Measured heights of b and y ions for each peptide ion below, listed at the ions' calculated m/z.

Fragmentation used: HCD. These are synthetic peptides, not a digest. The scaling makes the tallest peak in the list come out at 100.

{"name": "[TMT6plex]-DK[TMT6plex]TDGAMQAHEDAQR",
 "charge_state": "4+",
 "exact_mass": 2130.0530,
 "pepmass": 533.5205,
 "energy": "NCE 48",
 "masses": [175.119, 303.178, 345.197, 351.731, 374.215, 378.175, 402.255, 459.768, 488.279, 489.242, 523.798, 589.318, 618.284, 653.347, 688.866, 755.343, 826.380, 918.530, 954.439, 975.551, 1046.588, 1177.629],
 "heights": [45, 6, 14, 5, 66, 13, 4, 93, 71, 26, 100, 27, 39, 21, 4, 14, 9, 3, 2, 3, 6, 3],
 "assignment": ["y1+", "y2+", "b1+", "b2++", "y3+", "y6++", "b3++", "b4++", "b5++", "y4+", "b6++", "b7++", "y5+", "b8++", "b9++", "y6+", "y7+", "b4+", "y8+", "b5+", "b6+", "b7+"]}

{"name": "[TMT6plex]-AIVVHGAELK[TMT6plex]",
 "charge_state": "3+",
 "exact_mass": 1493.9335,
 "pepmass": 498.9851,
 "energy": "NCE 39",
 "masses": [301.207, 375.247, 376.276, 403.758, 414.291, 439.276, 442.264, 489.360, 503.798, 513.360, 560.340, 612.428, 618.402, 689.440, 746.461, 749.487, 883.520],
 "heights": [12, 27, 37, 32, 41, 12, 14, 30, 11, 100, 3, 93, 23, 21, 63, 2, 5],
 "assignment": ["b1+", "b5++", "y1+", "b6++", "b2+", "b7++", "y6++", "y2+", "b8++", "b3+", "b9++", "b4+", "y3+", "y4+", "y5+", "b5+", "y6+"]}

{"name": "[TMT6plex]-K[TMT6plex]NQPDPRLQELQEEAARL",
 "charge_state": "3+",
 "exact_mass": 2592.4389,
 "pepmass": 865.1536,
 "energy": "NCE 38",
 "masses": [288.203, 359.240, 415.268, 430.277, 521.308, 559.320, 587.428, 688.362, 701.471, 728.399, 776.926, 816.421, 829.530, 929.505, 1041.609, 1058.548, 1186.606, 1299.690, 1552.844],
 "heights": [1, 1, 3, 8, 10, 4, 10, 2, 7, 1, 100, 4, 8, 4, 51, 2, 4, 4, 1],
 "assignment": ["y2+", "y3+", "b3++", "y4+", "b5++", "y5+", "b1+", "y6+", "b2+", "y12++", "y13++", "y7+", "b3+", "y8+", "b5+", "y9+", "y10+", "y11+", "y13+"]}

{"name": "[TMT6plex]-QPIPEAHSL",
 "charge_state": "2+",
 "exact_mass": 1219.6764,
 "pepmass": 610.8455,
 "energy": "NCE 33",
 "masses": [110.071, 132.102, 219.134, 356.193, 358.229, 427.230, 455.282, 501.782, 545.298, 568.366, 653.325, 794.461, 863.462, 865.498, 1002.557],
 "heights": [100, 1, 6, 30, 57, 12, 7, 51, 50, 79, 18, 47, 7, 98, 2],
 "assignment": ["imm H", "y1+", "y2+", "y3+", "b1+", "y4+", "b2+", "b7++", "b8++", "b3+", "y6+", "b5+", "y8+", "b6+", "b7+"]}

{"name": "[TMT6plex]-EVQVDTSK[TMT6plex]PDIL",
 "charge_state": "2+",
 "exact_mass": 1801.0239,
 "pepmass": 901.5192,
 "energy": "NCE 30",
 "masses": [359.213, 457.266, 458.281, 586.340, 673.390, 685.408, 779.430, 800.435, 814.524, 835.972, 1002.603, 1117.630, 1216.699, 1344.757, 1345.773, 1443.826],
 "heights": [16, 3, 10, 13, 36, 6, 100, 21, 3, 18, 10, 6, 5, 4, 3, 3],
 "assignment": ["b1+", "y4+", "b2+", "b3+", "b8++", "b4+", "b10++", "b5+", "y5+", "b11++", "y7+", "y8+", "y9+", "y10+", "b8+", "y11+"]}

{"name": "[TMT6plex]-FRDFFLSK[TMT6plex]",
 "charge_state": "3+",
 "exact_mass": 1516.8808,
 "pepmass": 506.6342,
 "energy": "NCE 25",
 "masses": [232.158, 267.173, 288.700, 324.687, 362.234, 376.276, 398.221, 463.308, 471.755, 528.297, 571.813, 576.392, 723.460, 870.529, 985.556],
 "heights": [4, 8, 13, 100, 1, 12, 11, 44, 16, 10, 3, 11, 3, 14, 1],
 "assignment": ["y2++", "b2++", "y3++", "b3++", "y4++", "y1+", "b4++", "y2+", "b5++", "b6++", "b7++", "y3+", "y4+", "y5+", "y6+"]}

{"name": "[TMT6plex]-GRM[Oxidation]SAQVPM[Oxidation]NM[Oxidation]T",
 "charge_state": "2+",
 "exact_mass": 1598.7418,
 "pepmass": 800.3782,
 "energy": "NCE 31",
 "masses": [267.101, 287.192, 381.144, 438.732, 443.293, 488.266, 528.179, 536.792, 590.328, 610.310, 625.232, 667.331, 677.360, 724.300, 740.849, 748.397, 876.456, 975.524, 1219.612, 1333.655],
 "heights": [6, 1, 11, 4, 3, 16, 3, 7, 2, 9, 99, 21, 13, 7, 21, 5, 15, 100, 5, 2],
 "assignment": ["y2+", "b1+", "y3+", "b6++", "b2+", "b7++", "y4+", "b8++", "b3+", "b9++", "y5+", "b10++", "b4+", "y6+", "b11++", "b5+", "b6+", "b7+", "b9+", "b10+"]}

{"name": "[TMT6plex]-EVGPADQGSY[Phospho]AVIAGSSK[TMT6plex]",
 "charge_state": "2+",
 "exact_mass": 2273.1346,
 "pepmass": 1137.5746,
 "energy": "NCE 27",
 "masses": [359.213, 376.276, 458.281, 463.308, 515.303, 550.340, 607.361, 678.398, 683.393, 791.482, 798.419, 890.551, 908.938, 926.478, 958.472, 961.588, 983.500, 1291.650, 1348.671, 1476.730, 1483.667, 1596.751, 1667.788, 1759.847],
 "heights": [28, 15, 48, 14, 27, 7, 25, 38, 12, 24, 100, 9, 14, 21, 13, 7, 8, 7, 16, 7, 19, 21, 8, 11],
 "assignment": ["b1+", "y1+", "b2+", "y2+", "b3+", "y3+", "y4+", "y5+", "b5+", "y6+", "b6+", "y7+", "y16++", "b7+", "y17++", "y8+", "b8+", "y10+", "y11+", "y12+", "b12+", "b13+", "b14+", "y15+"]}

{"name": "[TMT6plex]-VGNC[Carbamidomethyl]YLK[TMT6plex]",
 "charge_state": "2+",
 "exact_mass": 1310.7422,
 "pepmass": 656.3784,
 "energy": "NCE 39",
 "masses": [329.239, 376.276, 386.260, 489.360, 500.303, 652.423, 660.334, 812.454, 823.397, 926.497, 936.481, 983.518],
 "heights": [65, 100, 24, 47, 29, 31, 33, 19, 36, 11, 25, 57],
 "assignment": ["b1+", "y1+", "b2+", "y2+", "b3+", "y3+", "b4+", "y4+", "b5+", "y5+", "b6+", "y6+"]}

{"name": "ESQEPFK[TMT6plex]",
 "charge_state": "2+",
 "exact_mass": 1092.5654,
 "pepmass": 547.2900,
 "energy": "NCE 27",
 "masses": [345.140, 375.223, 376.276, 439.253, 474.183, 523.344, 620.397, 749.440],
 "heights": [9, 1, 14, 2, 12, 8, 100, 11],
 "assignment": ["b3+", "y4++", "y1+", "y5++", "b4+", "y2+", "y3+", "y4+"]}

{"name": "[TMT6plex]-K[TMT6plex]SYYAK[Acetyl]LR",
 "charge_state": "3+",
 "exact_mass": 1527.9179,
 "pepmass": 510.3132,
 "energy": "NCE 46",
 "masses": [175.119, 288.203, 294.218, 337.734, 419.265, 458.309, 500.797, 529.346, 536.316, 587.428, 621.368, 674.460, 692.409, 837.523, 855.472, 942.504, 1000.587, 1071.624],
 "heights": [100, 12, 10, 20, 61, 9, 67, 24, 28, 10, 5, 5, 19, 5, 8, 22, 6, 4],
 "assignment": ["y1+", "y2+", "b1++", "b2++", "b3++", "y3+", "b4++", "y4+", "b5++", "b1+", "b6++", "b2+", "y5+", "b3+", "y6+", "y7+", "b4+", "b5+"]}

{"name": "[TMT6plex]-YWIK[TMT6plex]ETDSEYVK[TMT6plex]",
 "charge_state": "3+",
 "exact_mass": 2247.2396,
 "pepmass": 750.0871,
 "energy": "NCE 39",
 "masses": [376.276, 393.234, 475.344, 525.331, 579.313, 589.852, 638.407, 640.376, 692.397, 697.890, 741.406, 767.450, 778.932, 805.927, 835.474, 854.482, 887.459, 928.514, 936.993, 969.509, 1049.655, 1070.557, 1178.697, 1199.599, 1394.772],
 "heights": [100, 89, 38, 20, 53, 29, 40, 11, 29, 87, 13, 12, 20, 39, 14, 60, 22, 17, 5, 12, 2, 14, 3, 11, 3],
 "assignment": ["y1+", "b1+", "y2+", "b4++", "b2+", "b5++", "y3+", "b6++", "b3+", "b7++", "b8++", "y4+", "y9++", "b9++", "y10++", "y5+", "b10++", "y11++", "b11++", "y6+", "b4+", "y7+", "b5+", "y8+", "b7+"]}

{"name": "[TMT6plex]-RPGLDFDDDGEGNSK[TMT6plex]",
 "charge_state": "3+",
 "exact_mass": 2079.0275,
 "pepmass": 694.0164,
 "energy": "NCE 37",
 "masses": [193.639, 270.676, 327.218, 376.276, 384.732, 386.271, 458.266, 463.308, 515.780, 540.346, 573.293, 577.351, 630.807, 634.372, 653.430, 659.317, 723.839, 752.349, 763.415, 768.457, 809.371, 820.436, 847.889, 852.887, 915.525, 935.463, 1030.552, 1050.490, 1145.579, 1165.517, 1260.606, 1312.585, 1317.627, 1446.670, 1503.691, 1617.734],
 "heights": [2, 2, 2, 24, 100, 18, 5, 40, 63, 1, 60, 17, 77, 56, 2, 17, 21, 7, 9, 16, 8, 42, 2, 2, 1, 18, 9, 12, 7, 3, 9, 8, 3, 2, 1, 1],
 "assignment": ["b1++", "b3++", "b4++", "y1+", "b5++", "b1+", "b6++", "y2+", "b7++", "b3+", "b8++", "y3+", "b9++", "y4+", "b4+", "b10++", "b11++", "b12++", "y5+", "b5+", "b13++", "y6+", "y14++", "b14++", "b6+", "y7+", "b7+", "y8+", "b8+", "y9+", "b9+", "y10+", "b10+", "b11+", "b12+", "b13+"]}

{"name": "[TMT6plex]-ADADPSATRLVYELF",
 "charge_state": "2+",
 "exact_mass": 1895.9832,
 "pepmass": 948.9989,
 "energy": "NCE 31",
 "masses": [166.086, 279.170, 301.207, 416.234, 487.271, 557.788, 602.298, 614.330, 663.864, 745.396, 786.383, 809.917, 857.420, 866.459, 939.530, 1295.699, 1410.726, 1481.763, 1596.790],
 "heights": [1, 2, 5, 21, 3, 3, 100, 1, 5, 4, 1, 25, 2, 20, 2, 60, 2, 5, 1],
 "assignment": ["y1+", "y2+", "b1+", "b2+", "b3+", "b9++", "b4+", "b10++", "b11++", "b12++", "b6+", "b13++", "b7+", "b14++", "y7+", "y11+", "y12+", "y13+", "y14+"]}